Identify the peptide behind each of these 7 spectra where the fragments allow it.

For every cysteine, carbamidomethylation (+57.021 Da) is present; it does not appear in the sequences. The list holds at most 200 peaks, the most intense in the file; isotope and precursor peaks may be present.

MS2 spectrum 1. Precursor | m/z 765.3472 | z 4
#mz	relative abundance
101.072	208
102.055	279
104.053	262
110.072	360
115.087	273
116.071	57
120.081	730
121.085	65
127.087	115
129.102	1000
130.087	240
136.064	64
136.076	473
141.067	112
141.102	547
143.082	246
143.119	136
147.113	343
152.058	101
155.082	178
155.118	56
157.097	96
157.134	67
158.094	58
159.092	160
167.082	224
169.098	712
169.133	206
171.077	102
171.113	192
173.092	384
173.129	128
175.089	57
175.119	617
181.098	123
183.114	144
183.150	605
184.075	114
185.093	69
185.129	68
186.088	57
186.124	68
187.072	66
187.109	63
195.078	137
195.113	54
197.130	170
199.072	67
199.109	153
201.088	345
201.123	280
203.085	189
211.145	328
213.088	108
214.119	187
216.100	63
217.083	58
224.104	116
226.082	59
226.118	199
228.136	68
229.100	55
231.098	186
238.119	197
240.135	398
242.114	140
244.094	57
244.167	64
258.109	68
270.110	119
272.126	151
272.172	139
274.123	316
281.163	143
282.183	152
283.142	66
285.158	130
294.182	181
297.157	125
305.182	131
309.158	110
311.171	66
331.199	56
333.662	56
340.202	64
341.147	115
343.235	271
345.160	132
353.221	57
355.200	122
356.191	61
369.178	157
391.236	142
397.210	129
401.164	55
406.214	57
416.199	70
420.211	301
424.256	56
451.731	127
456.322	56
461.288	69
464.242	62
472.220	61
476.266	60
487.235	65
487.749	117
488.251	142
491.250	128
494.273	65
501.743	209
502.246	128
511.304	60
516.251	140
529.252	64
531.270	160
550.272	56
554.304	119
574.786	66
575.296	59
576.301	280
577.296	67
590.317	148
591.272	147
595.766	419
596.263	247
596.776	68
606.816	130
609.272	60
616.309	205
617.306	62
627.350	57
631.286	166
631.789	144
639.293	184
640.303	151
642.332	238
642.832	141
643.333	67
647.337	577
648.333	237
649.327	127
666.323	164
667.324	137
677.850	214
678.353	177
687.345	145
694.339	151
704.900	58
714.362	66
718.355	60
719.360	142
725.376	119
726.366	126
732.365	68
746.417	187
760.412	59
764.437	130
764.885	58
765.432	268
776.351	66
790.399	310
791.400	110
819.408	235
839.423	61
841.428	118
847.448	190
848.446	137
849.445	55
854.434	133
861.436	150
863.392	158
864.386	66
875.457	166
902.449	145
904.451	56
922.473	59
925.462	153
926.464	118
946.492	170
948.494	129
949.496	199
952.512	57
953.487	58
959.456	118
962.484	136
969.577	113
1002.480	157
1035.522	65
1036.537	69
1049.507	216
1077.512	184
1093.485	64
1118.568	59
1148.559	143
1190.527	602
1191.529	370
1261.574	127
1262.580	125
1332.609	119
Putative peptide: no confident match

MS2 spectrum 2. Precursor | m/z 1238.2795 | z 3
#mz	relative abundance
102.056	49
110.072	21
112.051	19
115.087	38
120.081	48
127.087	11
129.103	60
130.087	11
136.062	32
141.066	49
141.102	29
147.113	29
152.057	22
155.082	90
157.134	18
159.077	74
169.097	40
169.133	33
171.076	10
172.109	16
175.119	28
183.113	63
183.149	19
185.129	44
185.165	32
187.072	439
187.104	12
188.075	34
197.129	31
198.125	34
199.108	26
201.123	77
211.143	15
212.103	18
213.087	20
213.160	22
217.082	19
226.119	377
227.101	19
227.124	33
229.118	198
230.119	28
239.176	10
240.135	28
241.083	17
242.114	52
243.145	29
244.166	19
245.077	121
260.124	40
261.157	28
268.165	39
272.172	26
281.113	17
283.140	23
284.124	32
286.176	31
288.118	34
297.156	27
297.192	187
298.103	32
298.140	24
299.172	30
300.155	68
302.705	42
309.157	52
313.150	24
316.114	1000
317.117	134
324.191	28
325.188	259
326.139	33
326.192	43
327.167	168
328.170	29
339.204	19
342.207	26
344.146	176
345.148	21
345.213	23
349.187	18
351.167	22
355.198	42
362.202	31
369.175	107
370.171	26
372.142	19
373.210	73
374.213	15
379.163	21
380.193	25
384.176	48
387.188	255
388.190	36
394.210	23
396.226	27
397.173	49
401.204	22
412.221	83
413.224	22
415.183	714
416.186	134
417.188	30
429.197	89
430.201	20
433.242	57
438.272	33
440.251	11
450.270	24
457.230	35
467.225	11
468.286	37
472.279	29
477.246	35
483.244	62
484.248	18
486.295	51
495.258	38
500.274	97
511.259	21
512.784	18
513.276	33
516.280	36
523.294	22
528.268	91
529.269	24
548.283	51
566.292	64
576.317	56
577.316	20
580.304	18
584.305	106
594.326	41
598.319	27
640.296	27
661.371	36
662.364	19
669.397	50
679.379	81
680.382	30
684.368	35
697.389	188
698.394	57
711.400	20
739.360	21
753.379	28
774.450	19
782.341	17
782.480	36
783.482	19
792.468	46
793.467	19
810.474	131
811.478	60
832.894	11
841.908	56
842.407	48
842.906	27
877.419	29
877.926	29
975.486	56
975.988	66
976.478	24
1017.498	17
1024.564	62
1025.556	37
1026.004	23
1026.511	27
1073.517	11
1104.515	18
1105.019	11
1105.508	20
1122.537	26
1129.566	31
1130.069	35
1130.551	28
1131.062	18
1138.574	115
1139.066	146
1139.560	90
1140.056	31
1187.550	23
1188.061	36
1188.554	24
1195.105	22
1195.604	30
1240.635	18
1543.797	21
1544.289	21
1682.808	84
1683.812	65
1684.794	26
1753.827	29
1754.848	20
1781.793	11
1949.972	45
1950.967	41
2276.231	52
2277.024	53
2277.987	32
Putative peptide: no peptide assigned

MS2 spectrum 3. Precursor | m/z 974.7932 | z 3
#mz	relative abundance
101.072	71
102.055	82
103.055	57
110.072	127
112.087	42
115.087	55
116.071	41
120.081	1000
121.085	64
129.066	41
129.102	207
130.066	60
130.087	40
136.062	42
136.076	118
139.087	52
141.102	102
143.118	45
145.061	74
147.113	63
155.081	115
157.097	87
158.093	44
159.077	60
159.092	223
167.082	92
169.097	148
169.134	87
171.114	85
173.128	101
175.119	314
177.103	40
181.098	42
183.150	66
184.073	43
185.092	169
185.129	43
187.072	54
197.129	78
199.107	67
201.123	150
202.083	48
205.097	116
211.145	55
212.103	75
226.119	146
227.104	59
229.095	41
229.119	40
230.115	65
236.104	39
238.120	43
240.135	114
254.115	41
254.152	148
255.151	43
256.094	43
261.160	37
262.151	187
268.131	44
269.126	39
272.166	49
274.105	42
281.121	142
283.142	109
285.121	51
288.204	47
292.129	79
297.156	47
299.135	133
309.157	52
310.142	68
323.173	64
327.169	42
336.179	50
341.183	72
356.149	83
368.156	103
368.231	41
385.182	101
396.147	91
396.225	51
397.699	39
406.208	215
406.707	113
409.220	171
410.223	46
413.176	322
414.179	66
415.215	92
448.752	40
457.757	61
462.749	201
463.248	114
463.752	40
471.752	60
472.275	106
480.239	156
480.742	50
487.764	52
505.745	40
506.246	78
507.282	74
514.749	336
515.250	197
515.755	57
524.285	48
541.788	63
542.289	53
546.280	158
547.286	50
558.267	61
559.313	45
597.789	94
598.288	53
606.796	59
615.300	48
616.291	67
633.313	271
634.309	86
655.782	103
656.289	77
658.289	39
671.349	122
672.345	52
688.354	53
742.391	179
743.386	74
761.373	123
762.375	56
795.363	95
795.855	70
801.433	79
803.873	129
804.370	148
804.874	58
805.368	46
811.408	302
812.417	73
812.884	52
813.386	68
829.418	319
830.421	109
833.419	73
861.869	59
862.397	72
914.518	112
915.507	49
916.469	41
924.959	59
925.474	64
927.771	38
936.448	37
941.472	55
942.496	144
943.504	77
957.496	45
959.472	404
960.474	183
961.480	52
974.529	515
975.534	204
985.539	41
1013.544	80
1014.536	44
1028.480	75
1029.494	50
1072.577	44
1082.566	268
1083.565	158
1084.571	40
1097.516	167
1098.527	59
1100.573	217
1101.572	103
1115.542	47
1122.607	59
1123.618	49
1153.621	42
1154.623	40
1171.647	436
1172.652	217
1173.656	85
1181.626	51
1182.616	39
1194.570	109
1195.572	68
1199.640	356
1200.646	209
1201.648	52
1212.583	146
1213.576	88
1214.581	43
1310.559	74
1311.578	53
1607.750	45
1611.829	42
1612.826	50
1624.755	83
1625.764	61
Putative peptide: none found

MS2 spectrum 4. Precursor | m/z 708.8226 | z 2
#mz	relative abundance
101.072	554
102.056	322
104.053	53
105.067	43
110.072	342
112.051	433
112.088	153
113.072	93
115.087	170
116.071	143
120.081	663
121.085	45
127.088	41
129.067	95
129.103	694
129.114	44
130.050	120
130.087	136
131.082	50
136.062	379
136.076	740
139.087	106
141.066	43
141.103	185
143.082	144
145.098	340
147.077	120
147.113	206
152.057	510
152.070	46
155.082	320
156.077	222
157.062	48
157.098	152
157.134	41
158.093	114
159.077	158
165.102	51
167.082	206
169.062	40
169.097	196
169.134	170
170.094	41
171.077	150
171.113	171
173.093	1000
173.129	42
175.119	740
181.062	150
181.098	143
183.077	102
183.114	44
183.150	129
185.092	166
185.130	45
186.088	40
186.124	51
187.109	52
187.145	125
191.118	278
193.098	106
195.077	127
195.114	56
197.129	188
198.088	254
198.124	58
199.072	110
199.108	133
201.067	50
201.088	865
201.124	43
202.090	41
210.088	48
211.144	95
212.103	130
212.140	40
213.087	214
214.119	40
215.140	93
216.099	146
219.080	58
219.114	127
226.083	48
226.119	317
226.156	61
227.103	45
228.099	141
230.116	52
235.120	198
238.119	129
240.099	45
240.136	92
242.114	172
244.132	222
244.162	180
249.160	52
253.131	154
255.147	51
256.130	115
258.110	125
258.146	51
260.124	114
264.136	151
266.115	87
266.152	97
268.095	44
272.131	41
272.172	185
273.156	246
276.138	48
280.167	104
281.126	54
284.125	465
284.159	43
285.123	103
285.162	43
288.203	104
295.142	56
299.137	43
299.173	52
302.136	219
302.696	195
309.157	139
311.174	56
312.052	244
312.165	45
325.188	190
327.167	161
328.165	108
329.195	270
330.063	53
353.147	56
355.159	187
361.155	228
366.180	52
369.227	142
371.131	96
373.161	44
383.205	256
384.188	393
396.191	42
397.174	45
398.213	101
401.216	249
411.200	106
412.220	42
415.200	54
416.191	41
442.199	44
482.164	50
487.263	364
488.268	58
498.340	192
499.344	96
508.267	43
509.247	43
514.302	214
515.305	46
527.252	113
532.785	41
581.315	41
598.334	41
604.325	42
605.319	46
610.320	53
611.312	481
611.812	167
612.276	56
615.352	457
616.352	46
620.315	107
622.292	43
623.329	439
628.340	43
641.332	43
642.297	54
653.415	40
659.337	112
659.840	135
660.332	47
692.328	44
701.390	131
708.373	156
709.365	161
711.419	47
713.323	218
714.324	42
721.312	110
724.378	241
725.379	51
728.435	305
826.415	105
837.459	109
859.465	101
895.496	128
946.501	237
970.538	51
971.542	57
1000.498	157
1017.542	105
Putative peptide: AETASMITLQS[+79.9663]GK, probability 0.99
Backbone bonds with an ion: 7 of 12
Residues whose order the peaks leave open: A1-E2, A4-M6, L9-Q10, S11-G12
Peaks accounted for: 101.072 = Imm-Q, 102.056 = Imm-E, 104.053 = Imm-M, 129.103 = y(1)-18, 130.087 = y(1)-17, 147.113 = y(1), 173.093 = a(2), 183.077 = b(2)-18, 186.124 = y(2)-18, 187.109 = y(2)-17, 201.088 = b(2), 202.090 = b(2) isotope, 242.114 = internal-TAS-18, 260.124 = internal-TAS, 273.156 = y(3)-98, 284.125 = b(3)-18, 285.123 = b(3)-18 isotope, 302.136 = b(3), 355.159 = b(4)-18, 371.131 = y(3), 401.216 = y(4)-98, 442.199 = b(5)-18, 482.164 = y(4)-17, 514.302 = y(5)-98, 515.305 = y(5)-98 isotope, 612.276 = y(5), 615.352 = y(6)-98, 616.352 = y(6)-98 isotope, 659.840 = prec-98^2+, 660.332 = prec-98^2+ isotope, 713.323 = y(6), 714.324 = y(6) isotope, 728.435 = y(7)-98, 826.415 = y(7), 859.465 = y(8)-98, 946.501 = y(9)-98, 1017.542 = y(10)-98

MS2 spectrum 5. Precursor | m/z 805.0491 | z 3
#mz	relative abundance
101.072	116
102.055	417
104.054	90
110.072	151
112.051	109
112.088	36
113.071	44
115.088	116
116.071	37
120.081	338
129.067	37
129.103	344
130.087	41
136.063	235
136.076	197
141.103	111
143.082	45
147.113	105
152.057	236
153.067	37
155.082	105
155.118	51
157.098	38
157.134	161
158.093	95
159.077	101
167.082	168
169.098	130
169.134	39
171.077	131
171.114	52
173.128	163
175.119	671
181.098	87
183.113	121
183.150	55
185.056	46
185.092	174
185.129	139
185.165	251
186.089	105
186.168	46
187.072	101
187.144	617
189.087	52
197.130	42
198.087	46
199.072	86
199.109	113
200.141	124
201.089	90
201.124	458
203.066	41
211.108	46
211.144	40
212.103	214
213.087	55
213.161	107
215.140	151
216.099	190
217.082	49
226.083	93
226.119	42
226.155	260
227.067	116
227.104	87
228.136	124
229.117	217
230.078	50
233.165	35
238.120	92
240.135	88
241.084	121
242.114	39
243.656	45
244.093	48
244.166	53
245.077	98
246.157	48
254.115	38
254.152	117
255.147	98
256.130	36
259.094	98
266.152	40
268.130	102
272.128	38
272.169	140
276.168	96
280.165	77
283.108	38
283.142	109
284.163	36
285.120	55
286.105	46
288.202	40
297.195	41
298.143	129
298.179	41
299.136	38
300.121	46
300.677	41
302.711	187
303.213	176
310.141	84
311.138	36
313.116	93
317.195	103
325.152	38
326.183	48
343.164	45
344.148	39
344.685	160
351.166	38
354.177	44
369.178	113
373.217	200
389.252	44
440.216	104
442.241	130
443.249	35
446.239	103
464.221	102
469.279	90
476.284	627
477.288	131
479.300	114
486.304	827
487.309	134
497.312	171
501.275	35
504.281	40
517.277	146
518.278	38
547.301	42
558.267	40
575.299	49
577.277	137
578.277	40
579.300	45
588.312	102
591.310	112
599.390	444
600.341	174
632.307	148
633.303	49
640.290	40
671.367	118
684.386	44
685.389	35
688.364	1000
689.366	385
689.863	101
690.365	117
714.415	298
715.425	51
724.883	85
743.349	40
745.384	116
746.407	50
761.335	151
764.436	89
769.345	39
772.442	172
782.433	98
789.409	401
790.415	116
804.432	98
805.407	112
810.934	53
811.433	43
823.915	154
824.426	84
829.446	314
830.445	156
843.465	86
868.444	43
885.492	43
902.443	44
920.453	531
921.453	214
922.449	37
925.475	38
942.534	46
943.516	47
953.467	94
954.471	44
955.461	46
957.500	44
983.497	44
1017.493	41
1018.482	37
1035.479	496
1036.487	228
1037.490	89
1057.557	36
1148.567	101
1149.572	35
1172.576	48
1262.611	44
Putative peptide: KPSIAPSTTS[+79.9663]TNLDMTPDSLTR, probability 0.30 or KPS[+79.9663]IAPSTTSTNLDMTPDSLTR, probability 0.20 or KPSIAPSTTST[+79.9663]NLDMTPDSLTR, probability 0.20 or KPSIAPSTT[+79.9663]STNLDMTPDSLTR, probability 0.15
These differ only in where the modification sits.
Peaks accounted for for the leading candidate: 104.054 = Imm-M, 112.088 = Imm-R-17, 157.098 = b(3)^2+, 158.093 = y(1)-17, 175.119 = y(1), 226.155 = b(2), 238.120 = internal-APS-18, 256.130 = internal-APS, 276.168 = y(2), 280.165 = internal-PSI-18, 298.179 = internal-PSI, 300.121 = internal-PDS, 343.164 = internal-NLD, 344.685 = y(6)^2+, 389.252 = y(3), 476.284 = y(4), 477.288 = y(4) isotope, 479.300 = b(5)-18, 497.312 = b(5), 591.310 = y(5), 688.364 = y(6), 689.366 = y(6) isotope, 690.365 = y(6) 2nd isotope, 764.436 = b(8)-18, 782.433 = b(8), 789.409 = y(7), 790.415 = y(7) isotope, 902.443 = y(8)-18, 920.453 = y(8), 921.453 = y(8) isotope, 922.449 = y(8) 2nd isotope, 1035.479 = y(9), 1036.487 = y(9) isotope, 1037.490 = y(9) 2nd isotope, 1148.567 = y(10), 1149.572 = y(10) isotope, 1262.611 = y(11)

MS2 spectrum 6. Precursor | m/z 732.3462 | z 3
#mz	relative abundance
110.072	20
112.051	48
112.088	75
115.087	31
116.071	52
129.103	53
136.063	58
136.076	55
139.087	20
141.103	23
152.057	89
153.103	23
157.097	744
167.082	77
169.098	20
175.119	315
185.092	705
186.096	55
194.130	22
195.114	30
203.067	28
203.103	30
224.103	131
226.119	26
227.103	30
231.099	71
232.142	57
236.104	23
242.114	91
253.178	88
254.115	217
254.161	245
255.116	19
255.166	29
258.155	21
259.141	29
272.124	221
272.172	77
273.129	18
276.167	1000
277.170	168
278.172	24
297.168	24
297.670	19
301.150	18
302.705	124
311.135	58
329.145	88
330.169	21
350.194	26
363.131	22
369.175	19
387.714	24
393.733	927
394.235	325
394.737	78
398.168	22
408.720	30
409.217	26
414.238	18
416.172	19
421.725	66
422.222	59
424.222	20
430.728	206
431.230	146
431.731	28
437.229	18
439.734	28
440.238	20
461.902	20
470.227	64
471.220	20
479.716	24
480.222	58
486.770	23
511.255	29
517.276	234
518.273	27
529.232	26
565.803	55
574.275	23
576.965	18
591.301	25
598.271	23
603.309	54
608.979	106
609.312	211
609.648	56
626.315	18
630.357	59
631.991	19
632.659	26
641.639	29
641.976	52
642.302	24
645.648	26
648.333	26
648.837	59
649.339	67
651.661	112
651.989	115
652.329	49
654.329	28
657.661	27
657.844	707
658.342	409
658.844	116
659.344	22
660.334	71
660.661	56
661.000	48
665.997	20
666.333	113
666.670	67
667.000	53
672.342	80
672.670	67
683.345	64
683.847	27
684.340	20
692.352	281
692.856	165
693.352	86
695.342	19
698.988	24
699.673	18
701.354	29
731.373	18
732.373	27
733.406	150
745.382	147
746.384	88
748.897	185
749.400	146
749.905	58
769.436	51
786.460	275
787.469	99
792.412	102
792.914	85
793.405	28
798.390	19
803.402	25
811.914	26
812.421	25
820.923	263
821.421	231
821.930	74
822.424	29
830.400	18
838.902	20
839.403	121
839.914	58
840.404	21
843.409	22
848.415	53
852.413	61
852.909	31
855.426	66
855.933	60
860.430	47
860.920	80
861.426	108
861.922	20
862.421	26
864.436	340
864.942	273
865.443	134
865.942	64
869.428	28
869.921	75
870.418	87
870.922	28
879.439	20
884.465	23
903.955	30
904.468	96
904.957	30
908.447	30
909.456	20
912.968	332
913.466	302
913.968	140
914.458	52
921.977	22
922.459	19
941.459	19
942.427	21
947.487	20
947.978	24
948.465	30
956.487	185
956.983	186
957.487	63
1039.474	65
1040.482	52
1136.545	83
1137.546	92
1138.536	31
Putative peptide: no confident match

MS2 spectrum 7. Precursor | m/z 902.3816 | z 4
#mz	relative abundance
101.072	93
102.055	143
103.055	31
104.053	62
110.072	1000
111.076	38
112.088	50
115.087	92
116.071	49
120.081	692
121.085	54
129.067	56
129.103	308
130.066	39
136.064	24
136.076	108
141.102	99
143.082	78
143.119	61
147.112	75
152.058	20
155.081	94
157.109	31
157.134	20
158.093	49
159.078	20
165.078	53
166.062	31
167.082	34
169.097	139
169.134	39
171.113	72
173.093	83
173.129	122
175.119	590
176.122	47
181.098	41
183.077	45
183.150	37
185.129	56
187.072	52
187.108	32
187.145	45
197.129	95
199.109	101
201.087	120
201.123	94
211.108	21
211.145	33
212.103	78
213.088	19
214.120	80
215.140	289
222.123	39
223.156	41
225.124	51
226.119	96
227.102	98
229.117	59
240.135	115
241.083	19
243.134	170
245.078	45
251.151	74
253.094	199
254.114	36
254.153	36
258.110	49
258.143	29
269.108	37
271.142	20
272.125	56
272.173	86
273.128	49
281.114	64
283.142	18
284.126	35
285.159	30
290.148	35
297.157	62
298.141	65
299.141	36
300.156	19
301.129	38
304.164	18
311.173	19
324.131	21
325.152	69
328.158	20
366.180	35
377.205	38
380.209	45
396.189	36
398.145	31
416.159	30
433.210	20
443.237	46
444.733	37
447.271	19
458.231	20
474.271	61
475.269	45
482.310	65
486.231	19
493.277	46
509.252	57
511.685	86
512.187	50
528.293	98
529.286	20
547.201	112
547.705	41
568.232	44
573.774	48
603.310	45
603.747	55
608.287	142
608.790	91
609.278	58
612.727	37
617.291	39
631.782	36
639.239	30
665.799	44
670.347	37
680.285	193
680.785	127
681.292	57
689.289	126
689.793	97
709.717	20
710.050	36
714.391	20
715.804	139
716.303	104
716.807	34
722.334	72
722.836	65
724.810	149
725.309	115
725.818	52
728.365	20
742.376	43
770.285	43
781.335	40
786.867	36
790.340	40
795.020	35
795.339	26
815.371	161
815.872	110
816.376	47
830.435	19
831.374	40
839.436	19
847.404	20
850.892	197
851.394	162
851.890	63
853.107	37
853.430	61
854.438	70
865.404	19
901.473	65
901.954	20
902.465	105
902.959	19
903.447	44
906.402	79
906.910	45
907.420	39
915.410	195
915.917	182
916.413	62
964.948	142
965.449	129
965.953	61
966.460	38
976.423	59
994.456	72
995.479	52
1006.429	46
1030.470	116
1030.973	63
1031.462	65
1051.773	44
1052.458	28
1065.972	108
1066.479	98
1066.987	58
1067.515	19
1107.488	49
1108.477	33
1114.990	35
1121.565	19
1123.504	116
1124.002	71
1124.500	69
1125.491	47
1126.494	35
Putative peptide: ELLHDEQEMHDAMVEAGEIDS[+79.9663]EEEREALDR at M+1, probability 0.99
Backbone bonds with an ion: 15 of 29
Residues whose order the peaks leave open: E1-L2, L3-H4, D5-Q7, M9-H10, M13-S21, A27-L28
Peaks accounted for: 101.072 = Imm-Q, 102.055 = a(1), 104.053 = Imm-M, 110.072 = Imm-H, 111.076 = Imm-H isotope, 112.088 = Imm-R-17, 129.067 = internal-AG, 157.109 = y(1)-18, 157.134 = internal-AL-28, 158.093 = y(1)-17, 159.078 = internal-DA-28, 173.093 = internal-EA-28, 175.119 = y(1), 176.122 = y(1) isotope, 183.077 = internal-EA-18, 185.129 = internal-AL, 187.072 = internal-DA, 201.087 = internal-EA, 201.123 = internal-VE-28, 211.108 = internal-VE-18, 215.140 = a(2), 223.156 = internal-LH-28, 225.124 = b(2)-18, 229.117 = internal-VE, 243.134 = b(2), 245.078 = internal-DE, 251.151 = internal-LH, 253.094 = internal-HD, 258.110 = internal-EQ, 269.108 = internal-MH, 290.148 = y(2), 300.156 = internal-VEA, 324.131 = internal-HDA, 366.180 = internal-LHD, 380.209 = y(6)^2+, 398.145 = internal-EMH, 433.210 = b(7)^2+, 444.733 = y(7)^2+, 474.271 = y(4), 486.231 = internal-EREA, 493.277 = b(4), 509.252 = y(8)^2+, 573.774 = y(9)^2+, 603.310 = y(5), 631.782 = b(10)^2+, 665.799 = y(11)-98^2+, 680.285 = b(11)-18^2+, 680.785 = b(11)-18^2+ isotope, 681.292 = b(11)-18^2+ 2nd isotope, 689.289 = b(11)^2+, 689.793 = b(11)^2+ isotope, 715.804 = b(12)-18^2+, 716.303 = b(12)-18^2+ isotope, 716.807 = b(12)-18^2+ 2nd isotope, 722.334 = y(12)-98^2+, 722.836 = y(12)-98^2+ isotope, 724.810 = b(12)^2+, 725.309 = b(12)^2+ isotope, 725.818 = b(12)^2+ 2nd isotope, 786.867 = y(13)-98^2+, 815.371 = y(14)-98^2+, 815.872 = y(14)-98^2+ isotope, 816.376 = y(14)-98^2+ 2nd isotope, 850.892 = y(15)-98^2+, 851.394 = y(15)-98^2+ isotope, 851.890 = y(15)-98^2+ 2nd isotope, 865.404 = b(7), 915.410 = y(16)-98^2+, 915.917 = y(16)-98^2+ isotope, 916.413 = y(16)-98^2+ 2nd isotope, 964.948 = y(17)-98^2+, 965.449 = y(17)-98^2+ isotope, 965.953 = y(17)-98^2+ 2nd isotope, 966.460 = a(8), 994.456 = b(8), 1030.470 = y(18)-98^2+, 1030.973 = y(18)-98^2+ isotope, 1031.462 = y(18)-98^2+ 2nd isotope, 1107.488 = b(9)-18, 1108.477 = b(9)-18 isotope, 1123.504 = y(20)-98^2+, 1124.002 = y(20)-98^2+ isotope, 1124.500 = y(20)-98^2+ 2nd isotope

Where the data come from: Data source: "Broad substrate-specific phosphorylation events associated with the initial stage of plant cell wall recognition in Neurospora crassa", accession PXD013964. The origin of the sample is Neurospora crassa. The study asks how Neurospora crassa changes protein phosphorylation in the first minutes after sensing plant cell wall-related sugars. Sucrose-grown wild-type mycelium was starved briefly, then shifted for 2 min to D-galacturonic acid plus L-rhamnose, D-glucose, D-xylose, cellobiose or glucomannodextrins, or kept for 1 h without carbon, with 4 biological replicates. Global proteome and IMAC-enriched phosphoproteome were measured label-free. Instrument = Q Exactive.